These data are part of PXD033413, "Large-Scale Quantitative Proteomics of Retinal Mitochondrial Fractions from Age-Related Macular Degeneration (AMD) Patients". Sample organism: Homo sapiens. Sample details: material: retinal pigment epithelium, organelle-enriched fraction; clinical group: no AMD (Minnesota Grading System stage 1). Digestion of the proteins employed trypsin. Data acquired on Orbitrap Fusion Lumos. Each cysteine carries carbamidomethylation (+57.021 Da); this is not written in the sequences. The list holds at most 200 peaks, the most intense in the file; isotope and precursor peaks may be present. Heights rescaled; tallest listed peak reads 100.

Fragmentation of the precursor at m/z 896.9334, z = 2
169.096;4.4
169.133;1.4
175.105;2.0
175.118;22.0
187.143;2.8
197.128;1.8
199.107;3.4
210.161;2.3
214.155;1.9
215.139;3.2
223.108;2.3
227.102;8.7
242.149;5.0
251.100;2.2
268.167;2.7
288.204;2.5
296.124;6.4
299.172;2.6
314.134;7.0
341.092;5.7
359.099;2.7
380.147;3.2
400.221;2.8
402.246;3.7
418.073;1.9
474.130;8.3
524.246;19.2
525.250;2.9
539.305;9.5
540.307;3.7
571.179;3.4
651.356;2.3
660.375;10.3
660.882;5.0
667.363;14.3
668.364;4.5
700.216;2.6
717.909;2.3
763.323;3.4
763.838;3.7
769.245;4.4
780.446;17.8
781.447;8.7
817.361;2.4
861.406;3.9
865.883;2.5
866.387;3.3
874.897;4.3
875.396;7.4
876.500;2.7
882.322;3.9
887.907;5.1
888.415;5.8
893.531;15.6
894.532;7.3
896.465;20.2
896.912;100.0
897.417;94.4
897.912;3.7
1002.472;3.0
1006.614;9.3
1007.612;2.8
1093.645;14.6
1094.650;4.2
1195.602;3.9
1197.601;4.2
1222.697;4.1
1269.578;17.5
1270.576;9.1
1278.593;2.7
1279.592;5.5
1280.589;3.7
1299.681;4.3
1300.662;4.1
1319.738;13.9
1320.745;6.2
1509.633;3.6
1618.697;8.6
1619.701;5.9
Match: CSQ[-17.0265]DPESLLLQHNLR, medium, 75%
Precursor neutral mass: 1791.852 Da
Annotation: 175.118 = y1, 199.107 = internal PE-CO, 214.155 = internal LQ-CO, 227.102 = internal PE, 242.149 = internal LQ, 288.204 = y2, 296.124 = internal PES-H2O, 314.134 = internal PES, 341.092 = b3-H2O, 359.099 = b3, 402.246 = y3, 474.130 = b4, 539.305 = y4, 540.307 = y4 isotope, 571.179 = b5, 660.375 = y11²⁺, 660.882 = y11²⁺ isotope, 667.363 = y5, 668.364 = y5 isotope, 700.216 = b6, 769.245 = b7-H2O, 780.446 = y6, 781.447 = y6 isotope, 876.500 = y7-NH3, 882.322 = b8-H2O, 893.531 = y7, 894.532 = y7 isotope, 1006.614 = y8, 1007.612 = y8 isotope, 1093.645 = y9, 1094.650 = y9 isotope, 1222.697 = y10, 1319.738 = y11, 1320.745 = y11 isotope